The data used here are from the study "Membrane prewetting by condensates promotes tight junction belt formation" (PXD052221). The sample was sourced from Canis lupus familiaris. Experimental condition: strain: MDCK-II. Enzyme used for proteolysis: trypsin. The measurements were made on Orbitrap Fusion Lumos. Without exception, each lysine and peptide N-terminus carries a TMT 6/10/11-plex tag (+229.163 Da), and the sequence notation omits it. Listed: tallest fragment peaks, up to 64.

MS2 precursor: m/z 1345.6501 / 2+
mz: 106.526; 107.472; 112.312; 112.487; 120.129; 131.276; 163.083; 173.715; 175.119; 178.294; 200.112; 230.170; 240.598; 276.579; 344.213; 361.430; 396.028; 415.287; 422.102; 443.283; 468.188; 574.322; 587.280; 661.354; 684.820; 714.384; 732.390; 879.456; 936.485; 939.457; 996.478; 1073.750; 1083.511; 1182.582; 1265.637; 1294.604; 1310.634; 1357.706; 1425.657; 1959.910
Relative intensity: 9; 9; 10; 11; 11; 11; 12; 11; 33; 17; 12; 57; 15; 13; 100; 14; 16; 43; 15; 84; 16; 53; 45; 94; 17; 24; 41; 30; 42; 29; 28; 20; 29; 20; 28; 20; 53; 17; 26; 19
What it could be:
  NVMSAFGLTDDQVSGPPSAPAEDR	0.99
Mods: only the fixed ones
Error: -0.0 ppm
Explained intensity: 74%
Bond coverage: 15 of 23
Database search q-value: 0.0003
Observed mass: 2689.286 Da
Residues whose order the peaks leave open: L8-D10, P16-A19, P20-D23
Peak labels: 175.119 [y1], 230.170 [cleaved tag], 344.213 [b1], 415.287 [a2], 443.283 [b2], 574.322 [b3], 587.280 [y5], 661.354 [b4], 714.384 [b5-H2O], 732.390 [b5], 879.456 [b6], 936.485 [b7], 939.457 [y9], 996.478 [y10], 1083.511 [y11], 1182.582 [y12], 1265.637 [b10], 1310.634 [y13], 1425.657 [y14]